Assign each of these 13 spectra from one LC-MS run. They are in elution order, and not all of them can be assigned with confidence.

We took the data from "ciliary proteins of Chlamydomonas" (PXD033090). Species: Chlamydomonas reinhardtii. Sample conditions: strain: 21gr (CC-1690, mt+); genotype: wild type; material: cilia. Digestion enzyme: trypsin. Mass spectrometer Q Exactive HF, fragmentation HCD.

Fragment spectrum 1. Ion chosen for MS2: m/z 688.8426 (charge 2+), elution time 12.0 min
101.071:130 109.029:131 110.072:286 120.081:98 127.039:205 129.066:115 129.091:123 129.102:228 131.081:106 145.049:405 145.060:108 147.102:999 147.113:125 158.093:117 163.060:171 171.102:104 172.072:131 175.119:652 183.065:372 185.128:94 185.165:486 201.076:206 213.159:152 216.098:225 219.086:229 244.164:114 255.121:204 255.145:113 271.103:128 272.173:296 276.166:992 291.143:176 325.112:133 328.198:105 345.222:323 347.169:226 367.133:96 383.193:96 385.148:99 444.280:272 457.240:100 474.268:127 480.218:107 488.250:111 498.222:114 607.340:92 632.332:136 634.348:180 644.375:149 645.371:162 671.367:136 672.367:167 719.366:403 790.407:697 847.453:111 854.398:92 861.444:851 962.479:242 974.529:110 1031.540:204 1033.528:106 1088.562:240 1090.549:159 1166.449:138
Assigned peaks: y1 +R = 175.119, y3 +AV = 345.222, y6 +STT = 634.348, y9 +GGV = 847.453, y10 +N[Deamidated] = 962.479, y11 +A = 1033.528, y12 +G = 1090.549, b3 +SAG = 216.098, y1-NH3 = 158.093, y3-NH3 = 328.198, a2 = 131.081
ID: SAGAGAN[Deamidated]GGVSTTAVR
Estimated probability: 95%
Cleavages seen: 8 of 15 | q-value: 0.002 | Source protein: Uncharacterized protein (CHLRE_06g289600v5, A0A2K3DQB5) | Residues: 69-84 | Species: Chlamydomonas reinhardtii | Observed mass: 1375.671 Da
Probable second peptide in the scan: GGSSGGLAASSATTPR/2 at m/z 688.84, with y2 = 272.173, y4 = 474.268, y6 = 632.332, y7 = 719.366, y8 = 790.407, y9 = 861.444, y10 = 974.529, y11 = 1031.540, y12 = 1088.562

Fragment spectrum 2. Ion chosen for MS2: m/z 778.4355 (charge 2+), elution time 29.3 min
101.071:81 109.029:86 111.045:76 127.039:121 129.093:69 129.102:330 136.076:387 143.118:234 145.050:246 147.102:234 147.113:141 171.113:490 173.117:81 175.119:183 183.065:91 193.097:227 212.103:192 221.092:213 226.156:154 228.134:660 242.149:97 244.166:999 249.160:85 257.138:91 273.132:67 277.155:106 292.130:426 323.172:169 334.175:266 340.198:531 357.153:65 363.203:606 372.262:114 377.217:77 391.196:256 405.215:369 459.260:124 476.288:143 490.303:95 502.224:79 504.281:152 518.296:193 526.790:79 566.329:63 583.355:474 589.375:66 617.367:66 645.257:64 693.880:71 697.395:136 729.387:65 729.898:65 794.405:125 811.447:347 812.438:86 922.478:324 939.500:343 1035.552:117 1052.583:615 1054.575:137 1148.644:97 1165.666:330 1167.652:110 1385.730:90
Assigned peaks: y1 +K = 147.113, y2 +P = 244.166, y3 +K = 372.262, y5 +PN = 583.355, y6 +N = 697.395, y7 +N = 811.447, y8 +Q = 939.500, y9 +L = 1052.583, y9 2+ = 526.790, y10 +L = 1165.666, b2 +VA = 171.113, b3 +G = 228.134, b4 +Y = 391.196, b5 +L = 504.281, b6 +L = 617.367, y1-H2O = 129.102, y2-H2O = 226.156, y5-NH3 = 566.329, y7-NH3 = 794.405, y8-NH3 = 922.478, y9-NH3 = 1035.552, y10-NH3 = 1148.644, a2 = 143.118, a4 = 363.203, a5 = 476.288, GY-CO internal = 193.097, NP internal = 212.103, GY internal = 221.092, LQ internal = 242.149, YL-CO internal = 249.160, YL internal = 277.155, AGY internal = 292.130, GYL internal = 334.175, PNK internal = 340.198, QNN internal = 357.153, AGYL internal = 405.215, YLLQ internal = 518.296, imm(Q) = 101.071, imm(Y) = 136.076
ID: VAGYLLQNNPNKPK
Estimated probability: 99%
Cleavages seen: 11 of 13 | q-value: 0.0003 | Source protein: Nucleoside diphosphate kinase 6 (CHLRE_16g654300v5, Q69B19) | Residues: 188-201 | Species: Chlamydomonas reinhardtii | Observed mass: 1554.856 Da

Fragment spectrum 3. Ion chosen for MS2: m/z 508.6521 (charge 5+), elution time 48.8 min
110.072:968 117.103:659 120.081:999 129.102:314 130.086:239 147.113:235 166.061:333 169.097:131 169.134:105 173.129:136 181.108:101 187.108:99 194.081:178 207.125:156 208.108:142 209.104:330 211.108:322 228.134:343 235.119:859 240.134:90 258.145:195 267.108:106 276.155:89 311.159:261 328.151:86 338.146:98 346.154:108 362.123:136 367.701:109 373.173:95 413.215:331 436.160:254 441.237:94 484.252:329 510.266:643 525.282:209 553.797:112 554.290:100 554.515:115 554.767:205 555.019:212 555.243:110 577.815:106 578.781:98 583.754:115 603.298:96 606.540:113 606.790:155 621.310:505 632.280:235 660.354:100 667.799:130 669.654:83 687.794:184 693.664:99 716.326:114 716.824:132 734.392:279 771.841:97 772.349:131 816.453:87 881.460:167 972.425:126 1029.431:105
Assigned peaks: y1 +K = 147.113, y2 +E = 276.155, y3 +H = 413.215, y4 +A = 484.252, y5 +H = 621.310, y5 2+ = 311.159, y6 +L = 734.392, y6 2+ = 367.701, y7 +F = 881.460, y7 2+ = 441.237, y9 2+ +PA = 525.282, y10 2+ +G = 553.797, y19 3+ = 669.654, b2 +VQ = 228.134, y1-H2O = 129.102, y1-NH3 = 130.086, y2-H2O = 258.145, y5-H2O = 603.298, b2-NH3 = 211.108, PA internal = 169.097, HA-CO internal = 181.108, PH-CO internal = 207.125, HA internal = 209.104, PH internal = 235.119, HE internal = 267.108, AHE internal = 338.146, imm(H) = 110.072, imm(F) = 120.081
ID: VQPHATMGRPDGAN[Deamidated]GPAFLHAHEK
Estimated probability: 75%
Observed mass: 2538.224 Da

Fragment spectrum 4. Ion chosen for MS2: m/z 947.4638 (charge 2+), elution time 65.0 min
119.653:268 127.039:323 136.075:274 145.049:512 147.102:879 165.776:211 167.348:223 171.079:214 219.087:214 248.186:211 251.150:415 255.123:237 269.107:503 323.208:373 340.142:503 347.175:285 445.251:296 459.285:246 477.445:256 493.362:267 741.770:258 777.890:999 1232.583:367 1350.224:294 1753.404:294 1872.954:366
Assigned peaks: no assignments
ID: unknown
Observed mass: 1892.913 Da

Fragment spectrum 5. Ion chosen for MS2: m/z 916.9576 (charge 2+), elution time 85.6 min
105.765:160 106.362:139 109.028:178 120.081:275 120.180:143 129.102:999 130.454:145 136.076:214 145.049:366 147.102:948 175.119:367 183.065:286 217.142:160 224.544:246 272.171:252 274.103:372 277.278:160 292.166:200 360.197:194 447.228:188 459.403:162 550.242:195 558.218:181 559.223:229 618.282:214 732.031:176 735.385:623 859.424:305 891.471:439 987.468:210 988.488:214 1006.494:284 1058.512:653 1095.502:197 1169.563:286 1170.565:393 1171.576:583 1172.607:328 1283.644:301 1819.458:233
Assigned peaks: y1 +R = 175.119, y2 +P = 272.171, y6 = 735.385, y8 +GV = 891.471, y9 +D = 1006.494, y10 +Y = 1169.563, b3 +GTD = 274.103, b5 +LY = 550.242, y9-H2O = 988.488, imm(Y) = 136.076, y10 13C = 1170.565
ID: GTDLYLYDGVPQHTPR at M+1
Estimated probability: 99%
Cleavages seen: 8 of 15 | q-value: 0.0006 | Source protein: AAA+ ATPase domain-containing protein (CHLRE_06g297850v5, A0A2K3DQQ4) | Residues: 1216-1231 | Species: Chlamydomonas reinhardtii | Observed mass: 1831.901 Da (M+1 peak)

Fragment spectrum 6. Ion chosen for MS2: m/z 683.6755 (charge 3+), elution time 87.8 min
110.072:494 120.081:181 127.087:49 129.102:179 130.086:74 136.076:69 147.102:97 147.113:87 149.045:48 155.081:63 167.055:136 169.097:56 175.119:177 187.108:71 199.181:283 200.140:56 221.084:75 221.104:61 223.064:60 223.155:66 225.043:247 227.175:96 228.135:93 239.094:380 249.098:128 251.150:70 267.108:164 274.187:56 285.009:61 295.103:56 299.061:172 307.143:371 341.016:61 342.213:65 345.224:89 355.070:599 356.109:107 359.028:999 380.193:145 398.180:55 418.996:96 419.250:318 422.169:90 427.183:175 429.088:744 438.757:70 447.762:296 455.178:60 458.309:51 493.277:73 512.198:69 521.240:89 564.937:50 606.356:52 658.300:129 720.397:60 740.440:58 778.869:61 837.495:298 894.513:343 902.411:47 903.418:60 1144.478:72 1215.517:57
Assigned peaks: y1 +K = 147.113, y2 +C[Carbamidomethyl] = 307.143, y3 +D = 422.169, y4 +V = 521.240, y5 +H = 658.300, y6 2+ +H = 398.180, y9 +DFS = 1144.478, y10 +A = 1215.517, y14 3+ = 564.937, b2 +II = 227.175, b4 +EH = 493.277, b5 +L = 606.356, b6 +N = 720.397, y1-H2O = 129.102, y1-NH3 = 130.086, y15-H2O 2+ = 902.411, a2 = 199.181, IEH internal = 380.193, imm(H) = 110.072, imm(F) = 120.081
ID: IIEHLNIADFSHHVDC[Carbamidomethyl]K at M+1
Estimated probability: 99%
Cleavages seen: 13 of 16 | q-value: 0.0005 | Source protein: Uncharacterized protein (CHLRE_01g025400v5, A0A2K3E6E5) | Residues: 63-79 | Species: Chlamydomonas reinhardtii | Observed mass: 2048.005 Da (M+1 peak)

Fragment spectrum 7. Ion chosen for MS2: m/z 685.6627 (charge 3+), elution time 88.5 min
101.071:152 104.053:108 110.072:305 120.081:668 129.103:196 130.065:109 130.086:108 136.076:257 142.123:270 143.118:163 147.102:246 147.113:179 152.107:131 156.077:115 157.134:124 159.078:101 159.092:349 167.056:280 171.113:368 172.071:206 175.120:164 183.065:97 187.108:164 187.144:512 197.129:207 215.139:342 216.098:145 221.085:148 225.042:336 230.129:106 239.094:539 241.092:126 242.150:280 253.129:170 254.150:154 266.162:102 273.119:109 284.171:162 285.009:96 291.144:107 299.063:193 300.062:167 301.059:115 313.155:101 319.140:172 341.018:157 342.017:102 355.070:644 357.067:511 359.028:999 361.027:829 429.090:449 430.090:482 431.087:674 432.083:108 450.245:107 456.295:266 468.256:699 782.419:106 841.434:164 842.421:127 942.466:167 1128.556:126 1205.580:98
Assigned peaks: y1 +K = 147.113, y2 +H = 284.171, y4 +PS = 468.256, y7 +NSL = 782.419, b2 +LT = 215.139, y1-H2O = 129.103, y1-NH3 = 130.086, y2-H2O = 266.162, y4-H2O = 450.245, b2-H2O = 197.129, b3-H2O = 254.150, a2 = 187.144, TGN internal = 273.119, GNF internal = 319.140, imm(Q) = 101.071, imm(M) = 104.053, imm(H) = 110.072, imm(F) = 120.081
ID: LTGNFTSQFEM[Oxidation]NSLPSHK at M+1
Estimated probability: 90%
Cleavages seen: 5 of 17 | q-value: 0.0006 | Source protein: Uncharacterized protein (CHLRE_11g467561v5, A8JF23) | Residues: 35-52 | Species: Chlamydomonas reinhardtii | Observed mass: 2053.966 Da (M+1 peak)

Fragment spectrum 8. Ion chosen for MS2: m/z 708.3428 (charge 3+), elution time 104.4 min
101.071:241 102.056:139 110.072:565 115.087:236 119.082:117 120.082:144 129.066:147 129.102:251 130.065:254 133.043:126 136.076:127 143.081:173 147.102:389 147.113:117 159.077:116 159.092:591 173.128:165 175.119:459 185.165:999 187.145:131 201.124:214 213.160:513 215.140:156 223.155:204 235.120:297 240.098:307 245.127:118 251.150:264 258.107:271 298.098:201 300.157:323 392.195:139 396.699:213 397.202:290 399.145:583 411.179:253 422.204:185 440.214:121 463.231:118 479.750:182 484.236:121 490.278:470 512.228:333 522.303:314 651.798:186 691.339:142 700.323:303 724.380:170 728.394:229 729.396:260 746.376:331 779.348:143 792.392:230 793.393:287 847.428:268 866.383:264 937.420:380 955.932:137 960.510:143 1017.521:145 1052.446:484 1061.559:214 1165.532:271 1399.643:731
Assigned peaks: y1 +R = 175.119, y4 +PFA = 490.278, y6 +C[Carbamidomethyl]E = 779.348, y7 +S = 866.383, y8 +A = 937.420, y9 +D = 1052.446, y10 +L = 1165.532, y11 2+ +H = 651.798, y12 +P = 1399.643, y12 2+ = 700.323, y16 2+ = 955.932, b2 +VL = 213.160, b6 = 724.380, b8 2+ +PH = 479.750, a2 = 185.165, LDA internal = 300.157, TC[Carbamidomethyl]H internal = 399.145, C[Carbamidomethyl]HI internal = 411.179, PHLD internal = 463.231, LTC[Carbamidomethyl]H internal = 512.228, imm(E) = 102.056, imm(H) = 110.072, imm(F) = 120.082, imm(C(cam)) = 133.043
ID: VLTC[Carbamidomethyl]HIPHLDASC[Carbamidomethyl]EPFAR
Estimated probability: 99%
Cleavages seen: 10 of 17 | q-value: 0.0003 | Source protein: Uncharacterized protein (CHLRE_01g025400v5, A0A2K3E6E5) | Residues: 3707-3724 | Species: Chlamydomonas reinhardtii | Observed mass: 2122.007 Da

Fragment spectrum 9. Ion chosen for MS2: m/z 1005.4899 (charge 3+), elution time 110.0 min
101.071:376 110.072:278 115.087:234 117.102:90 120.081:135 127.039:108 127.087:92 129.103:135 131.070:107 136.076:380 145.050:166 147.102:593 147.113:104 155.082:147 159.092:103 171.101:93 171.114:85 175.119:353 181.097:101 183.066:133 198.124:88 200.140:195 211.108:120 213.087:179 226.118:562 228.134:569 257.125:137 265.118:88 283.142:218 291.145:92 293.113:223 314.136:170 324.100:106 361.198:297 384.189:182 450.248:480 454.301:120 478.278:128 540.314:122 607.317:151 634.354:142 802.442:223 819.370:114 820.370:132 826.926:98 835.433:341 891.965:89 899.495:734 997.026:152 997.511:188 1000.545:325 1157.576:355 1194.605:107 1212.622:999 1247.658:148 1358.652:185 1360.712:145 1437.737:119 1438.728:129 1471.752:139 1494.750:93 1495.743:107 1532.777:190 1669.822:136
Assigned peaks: y1 +R = 175.119, y6 = 634.354, y8 +PA = 802.442, y9 +P = 899.495, y9 2+ = 450.248, y10 +T = 1000.545, y12 +PD = 1212.622, y14 +PQ = 1437.737, y15 +G = 1494.750, b2 +VQ = 228.134, y12-H2O = 1194.605, b2-NH3 = 211.108, b4-H2O = 384.189, a2 = 200.140, GPQ internal = 283.142, PDT internal = 314.136, imm(Q) = 101.071, imm(Y) = 136.076, y14 13C = 1438.728, y15 13C = 1495.743
ID: VQSSTYDTVYC[Carbamidomethyl]ITGPQPDTPPASATSIR at M+2
Estimated probability: 90%
Cleavages seen: 9 of 27 | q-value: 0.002 | Source protein: Fibrocystin-L (CHLRE_07g340450v5, A0A2K3DKH4) | Residues: 300-327 | Species: Chlamydomonas reinhardtii | Observed mass: 3013.448 Da (M+2 peak)

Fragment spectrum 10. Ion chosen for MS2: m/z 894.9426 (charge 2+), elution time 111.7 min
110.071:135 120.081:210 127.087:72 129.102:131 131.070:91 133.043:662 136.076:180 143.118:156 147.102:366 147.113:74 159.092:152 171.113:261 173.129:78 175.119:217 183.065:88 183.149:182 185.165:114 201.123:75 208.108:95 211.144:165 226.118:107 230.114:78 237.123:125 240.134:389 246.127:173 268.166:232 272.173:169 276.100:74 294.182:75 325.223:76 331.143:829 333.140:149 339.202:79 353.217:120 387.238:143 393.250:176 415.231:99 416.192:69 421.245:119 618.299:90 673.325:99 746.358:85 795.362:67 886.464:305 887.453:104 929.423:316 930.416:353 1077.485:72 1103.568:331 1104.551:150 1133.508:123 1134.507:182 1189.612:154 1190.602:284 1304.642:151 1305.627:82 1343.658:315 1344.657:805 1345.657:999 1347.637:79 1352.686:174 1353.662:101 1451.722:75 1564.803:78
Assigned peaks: y1 +R = 175.119, y10 = 1133.508, imm(W) = 159.092, y10 13C = 1134.507
ID: AAAAALWMEVSQTPEGR at M+1
Estimated probability: 35%
Other contenders: DSQGRAAGDTAPATTTLR, probability 10%
The fragments do not clearly separate these candidates.
Observed mass: 1787.871 Da (M+1 peak)

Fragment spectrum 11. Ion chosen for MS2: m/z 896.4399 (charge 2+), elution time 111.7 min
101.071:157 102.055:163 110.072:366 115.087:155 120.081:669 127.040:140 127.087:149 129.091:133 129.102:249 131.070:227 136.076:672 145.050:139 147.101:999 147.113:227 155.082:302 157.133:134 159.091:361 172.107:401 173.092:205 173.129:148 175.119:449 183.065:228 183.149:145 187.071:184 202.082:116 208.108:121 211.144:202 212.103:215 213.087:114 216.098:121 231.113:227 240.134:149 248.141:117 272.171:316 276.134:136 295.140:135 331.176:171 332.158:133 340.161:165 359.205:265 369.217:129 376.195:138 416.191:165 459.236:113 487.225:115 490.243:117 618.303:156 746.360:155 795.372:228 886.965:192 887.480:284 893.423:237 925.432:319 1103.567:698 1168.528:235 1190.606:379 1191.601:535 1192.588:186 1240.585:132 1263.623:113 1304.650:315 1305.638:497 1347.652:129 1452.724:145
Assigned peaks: y1 +R = 175.119, y2 +P = 272.171, y3 +S = 359.205, y4 +M = 490.243, y5 +Q = 618.303, y6 +Q = 746.360, y7 +F = 893.423, y9 +PL = 1103.567, y10 +S = 1190.606, y11 +N = 1304.650, b5 = 340.161, b6 +F = 487.225, a2 = 101.071, a6 = 459.236, GGP internal = 212.103, PGFN internal = 416.191, imm(F) = 120.081, y10 13C = 1191.601
ID: AGGPGFNSPLFQQMSPR at M+1
Estimated probability: 98%
Cleavages seen: 11 of 16 | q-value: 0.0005 | Source protein: Uncharacterized protein (CHLRE_11g479550v5, A0A2K3D8K9) | Residues: 706-722 | Species: Chlamydomonas reinhardtii | Observed mass: 1790.865 Da (M+1 peak)

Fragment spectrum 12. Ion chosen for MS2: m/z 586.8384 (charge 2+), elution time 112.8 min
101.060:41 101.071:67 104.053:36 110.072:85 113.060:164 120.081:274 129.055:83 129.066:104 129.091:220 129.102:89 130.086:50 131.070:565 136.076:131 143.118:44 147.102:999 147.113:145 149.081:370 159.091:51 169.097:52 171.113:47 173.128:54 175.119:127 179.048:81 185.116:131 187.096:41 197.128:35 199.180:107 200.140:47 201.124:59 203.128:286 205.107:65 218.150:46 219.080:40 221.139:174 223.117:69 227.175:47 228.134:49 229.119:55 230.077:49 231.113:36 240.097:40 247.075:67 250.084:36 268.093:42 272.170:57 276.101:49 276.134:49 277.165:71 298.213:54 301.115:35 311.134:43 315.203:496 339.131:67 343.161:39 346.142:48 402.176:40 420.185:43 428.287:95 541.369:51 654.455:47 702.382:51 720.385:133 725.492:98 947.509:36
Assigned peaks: y1 +K = 147.113, y2 +A = 218.150, y3 +P = 315.203, y4 +L = 428.287, y5 +L = 541.369, y6 +L = 654.455, y7 +A = 725.492, b2 +AG = 129.066, b4 +DG = 301.115, y1-H2O = 129.102, y1-NH3 = 130.086, y2-H2O = 200.140, y2-NH3 = 201.124, a2 = 101.071, GDG internal = 230.077, GFA internal = 276.134, ALL internal = 298.213, imm(F) = 120.081
ID: AGDGFALLLPAK
Estimated probability: 99%
Cleavages seen: 9 of 11 | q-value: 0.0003 | Source protein: Oxygen-evolving enhancer protein 2, chloroplastic (PSBP, P11471) | Residues: 79-90 | Species: Chlamydomonas reinhardtii | Observed mass: 1171.662 Da

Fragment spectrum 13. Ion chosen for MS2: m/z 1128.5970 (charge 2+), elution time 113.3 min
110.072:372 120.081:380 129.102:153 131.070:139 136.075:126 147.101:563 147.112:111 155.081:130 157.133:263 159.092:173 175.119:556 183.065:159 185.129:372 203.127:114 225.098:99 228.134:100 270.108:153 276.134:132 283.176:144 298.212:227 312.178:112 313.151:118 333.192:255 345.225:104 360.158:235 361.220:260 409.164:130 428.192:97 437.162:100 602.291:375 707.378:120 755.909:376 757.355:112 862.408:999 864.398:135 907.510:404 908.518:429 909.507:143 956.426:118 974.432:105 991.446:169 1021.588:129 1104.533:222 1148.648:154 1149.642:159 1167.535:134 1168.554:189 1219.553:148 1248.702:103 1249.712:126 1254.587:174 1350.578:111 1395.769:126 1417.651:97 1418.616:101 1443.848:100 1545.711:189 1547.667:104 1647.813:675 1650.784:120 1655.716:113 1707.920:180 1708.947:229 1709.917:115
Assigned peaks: y1 +R = 175.119, y2 +H = 312.178, y8 = 907.510, y10 +Q[Deamidated]L = 1149.642, y11 +V = 1248.702, y12 +F = 1395.769, y15 +PNT = 1707.920, imm(H) = 110.072, imm(F) = 120.081, y8 13C = 908.518, y11 13C = 1249.712
ID: GTFQNPNTFVQ[Deamidated]LPLQSAVHR at M+1
Estimated probability: 45%
Observed mass: 2255.179 Da (M+1 peak)